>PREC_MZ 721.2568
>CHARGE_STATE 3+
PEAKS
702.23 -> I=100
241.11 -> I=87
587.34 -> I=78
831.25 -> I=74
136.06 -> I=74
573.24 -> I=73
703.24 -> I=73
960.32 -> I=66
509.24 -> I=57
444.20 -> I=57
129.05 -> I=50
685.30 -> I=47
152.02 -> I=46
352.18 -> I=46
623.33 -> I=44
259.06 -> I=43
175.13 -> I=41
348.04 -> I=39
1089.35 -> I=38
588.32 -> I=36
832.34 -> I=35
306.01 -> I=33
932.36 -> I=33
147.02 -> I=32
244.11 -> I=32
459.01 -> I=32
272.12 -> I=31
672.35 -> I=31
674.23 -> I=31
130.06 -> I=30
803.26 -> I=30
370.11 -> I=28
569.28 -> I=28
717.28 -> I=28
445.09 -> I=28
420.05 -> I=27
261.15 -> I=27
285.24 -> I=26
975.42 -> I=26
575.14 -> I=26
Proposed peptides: {"RDGDEEEEEEEEES[Phospho]ENK": 0.99}
PTMs: phosphorylation on S14 | Monoisotopic mass: 2160.7492 Da | Precursor mass error: -0.3 ppm | Share of listed intensity explained: 41% | Backbone bonds with an ion: 10 of 16 | From protein: Zinc finger E-box-binding homeobox 2 (Zeb2, Q9R0G7) | Taxon: Mus musculus | Neutral mass: 2160.749 Da
Identified fragments: 702.23 [b(6)]; 831.25 [b(7)]; 573.24 [b(5)]; 960.32 [b(8)]; 444.20 [b(4)]; 129.05 [a(1) or y(1)-18]; 1089.35 [b(9)]; 832.34 [b(7) 13C]; 147.02 [y(1)]; 244.11 [a(2)]; 272.12 [b(2)]; 674.23 [b(11)(2+)]; 803.26 [b(13)(2+) or a(7)]; 717.28 [y(6)-98]; 261.15 [y(2)]; 975.42 [y(8)-98]

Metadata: Source organism: Mus musculus. For these measurements the instrument was Orbitrap Fusion Lumos. Fragment masses are of low resolution, good to about 0.5 m/z.